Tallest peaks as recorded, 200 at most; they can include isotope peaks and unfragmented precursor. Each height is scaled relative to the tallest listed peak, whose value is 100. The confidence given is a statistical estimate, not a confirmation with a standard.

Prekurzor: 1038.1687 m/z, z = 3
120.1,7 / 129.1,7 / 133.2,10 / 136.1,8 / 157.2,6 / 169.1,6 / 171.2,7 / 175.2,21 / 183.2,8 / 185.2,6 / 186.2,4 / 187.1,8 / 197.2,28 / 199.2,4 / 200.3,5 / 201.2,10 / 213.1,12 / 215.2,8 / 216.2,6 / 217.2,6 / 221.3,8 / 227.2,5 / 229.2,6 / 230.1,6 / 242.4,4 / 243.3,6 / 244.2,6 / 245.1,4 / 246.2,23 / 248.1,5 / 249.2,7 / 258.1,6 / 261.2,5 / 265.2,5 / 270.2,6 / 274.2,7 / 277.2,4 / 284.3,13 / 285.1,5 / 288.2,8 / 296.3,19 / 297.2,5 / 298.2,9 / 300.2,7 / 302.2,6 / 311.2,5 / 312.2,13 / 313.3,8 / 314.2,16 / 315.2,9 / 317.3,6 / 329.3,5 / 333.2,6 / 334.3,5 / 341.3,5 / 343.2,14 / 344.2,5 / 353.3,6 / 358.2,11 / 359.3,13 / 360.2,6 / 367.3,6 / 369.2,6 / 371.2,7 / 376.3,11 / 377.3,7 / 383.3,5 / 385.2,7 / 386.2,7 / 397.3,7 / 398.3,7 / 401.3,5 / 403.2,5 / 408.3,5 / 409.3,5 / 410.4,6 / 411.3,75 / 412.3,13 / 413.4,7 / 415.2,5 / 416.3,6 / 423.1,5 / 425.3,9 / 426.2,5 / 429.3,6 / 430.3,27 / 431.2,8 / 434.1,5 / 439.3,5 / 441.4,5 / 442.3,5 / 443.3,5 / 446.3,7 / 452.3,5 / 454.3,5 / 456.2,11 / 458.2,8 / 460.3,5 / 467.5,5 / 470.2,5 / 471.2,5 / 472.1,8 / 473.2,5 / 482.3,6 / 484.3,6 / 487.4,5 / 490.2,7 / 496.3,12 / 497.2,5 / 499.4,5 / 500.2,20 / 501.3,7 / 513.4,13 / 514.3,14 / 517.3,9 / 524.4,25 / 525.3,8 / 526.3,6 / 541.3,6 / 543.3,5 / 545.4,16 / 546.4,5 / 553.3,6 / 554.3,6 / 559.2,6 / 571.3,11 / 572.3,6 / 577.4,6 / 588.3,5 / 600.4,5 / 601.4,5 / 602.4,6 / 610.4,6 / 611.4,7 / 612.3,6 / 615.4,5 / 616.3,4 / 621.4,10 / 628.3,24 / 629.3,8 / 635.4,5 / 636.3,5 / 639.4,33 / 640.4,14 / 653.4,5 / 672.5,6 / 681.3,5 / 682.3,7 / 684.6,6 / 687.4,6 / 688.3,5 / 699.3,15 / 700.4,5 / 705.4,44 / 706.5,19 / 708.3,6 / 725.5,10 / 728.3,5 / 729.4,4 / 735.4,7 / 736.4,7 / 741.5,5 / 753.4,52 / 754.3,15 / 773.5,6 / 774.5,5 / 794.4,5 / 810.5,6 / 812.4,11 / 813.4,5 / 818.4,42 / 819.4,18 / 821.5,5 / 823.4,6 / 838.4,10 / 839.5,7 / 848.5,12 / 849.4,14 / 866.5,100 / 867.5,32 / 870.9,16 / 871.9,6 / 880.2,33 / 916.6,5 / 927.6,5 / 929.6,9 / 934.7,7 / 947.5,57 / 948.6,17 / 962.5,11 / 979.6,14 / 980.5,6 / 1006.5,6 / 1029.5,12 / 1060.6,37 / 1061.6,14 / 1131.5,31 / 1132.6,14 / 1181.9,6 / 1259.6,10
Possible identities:
* [Delta:H(2)C(2)]-LGVDIDNLLC[Carbamidomethyl]SQPDTGEQALEIC[Carbamidomethyl]DALAR	high, 90%
Mods: an acetaldehyde adduct on the N-terminus, carbamidomethylation on C10 and carbamidomethylation on C23 | Precursor neutral mass: 3111.484 Da | Residues whose order the peaks leave open: L1-G2, C10-Q12, P13-E17
Fragment assignments:
a(2)	169.1
y(1)	175.2
b(2)	197.2
y(2)	246.2
b(3)	296.3
y(3)	359.3
b(4)	411.3
y(4)	430.3
y(4) isotope	431.2
b(5)	524.4
b(5) isotope	525.3
y(5)	545.4
y(5) isotope	546.4
b(6)-H2O	621.4
b(6)	639.4
b(6) isotope	640.4
y(6)	705.4
y(6) isotope	706.5
b(7)	753.4
b(7) isotope	754.3
y(7)	818.4
y(7) isotope	819.4
b(8)-H2O	848.5
b(8)-NH3	849.4
b(8)	866.5
b(8) isotope	867.5
y(16)++	880.2
y(8)	947.5
y(8) isotope	948.6
b(9)-NH3	962.5
b(9)	979.6
b(9) isotope	980.5
y(9)	1060.6
y(9) isotope	1061.6
y(10)	1131.5
y(10) isotope	1132.6
y(11)	1259.6

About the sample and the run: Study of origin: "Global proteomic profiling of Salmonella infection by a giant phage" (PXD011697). Sample details: organism: Salmonella enterica serovar Typhimurium; material: cells; medium: M9CA medium with glucose. Enzymatic digestion was performed using trypsin. MS/MS acquired on Orbitrap Fusion Lumos. Fragment tolerance: 0.5 m/z.